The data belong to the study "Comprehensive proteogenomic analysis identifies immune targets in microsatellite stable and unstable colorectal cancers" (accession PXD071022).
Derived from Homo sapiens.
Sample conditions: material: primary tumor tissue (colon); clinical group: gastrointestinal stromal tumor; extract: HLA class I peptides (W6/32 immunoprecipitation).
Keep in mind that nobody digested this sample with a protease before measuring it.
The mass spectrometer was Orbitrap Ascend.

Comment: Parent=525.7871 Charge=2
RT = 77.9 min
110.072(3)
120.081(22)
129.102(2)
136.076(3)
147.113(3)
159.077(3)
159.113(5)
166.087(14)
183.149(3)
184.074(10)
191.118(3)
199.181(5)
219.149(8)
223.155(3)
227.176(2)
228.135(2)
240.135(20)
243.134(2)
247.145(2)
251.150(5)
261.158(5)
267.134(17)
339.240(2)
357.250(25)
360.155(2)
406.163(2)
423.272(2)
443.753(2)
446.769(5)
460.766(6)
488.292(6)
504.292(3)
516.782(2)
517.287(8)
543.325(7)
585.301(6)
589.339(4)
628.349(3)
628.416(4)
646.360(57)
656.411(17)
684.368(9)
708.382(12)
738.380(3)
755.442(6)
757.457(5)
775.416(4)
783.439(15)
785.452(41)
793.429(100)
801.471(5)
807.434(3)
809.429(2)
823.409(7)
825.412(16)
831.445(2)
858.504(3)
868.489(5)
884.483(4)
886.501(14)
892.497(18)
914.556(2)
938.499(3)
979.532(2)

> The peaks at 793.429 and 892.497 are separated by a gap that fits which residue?
The gap is 99.068, which matches valine (V), residue mass 99.068.

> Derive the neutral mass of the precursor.
1049.560 Da, from (m/z − 1.00728) × 2.

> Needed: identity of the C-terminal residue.
Lysine (K).

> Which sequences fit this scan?
ASVFGTMPLK - confident, 99%

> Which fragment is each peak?
793.429 y7, 646.360 y6, 357.250 y3, 120.081 imm. F, 240.135 b3-H2O, 892.497 y8, 219.149 internal-VF-CO, 488.292 y4, 589.339 y5, 775.416 y7-H2O, 147.113 y1, 628.349 y6-H2O, 159.077 b2, 247.145 internal-VF, 129.102 y1-H2O, 979.532 y9, 516.782 p-H2O++, 339.240 y3-H2O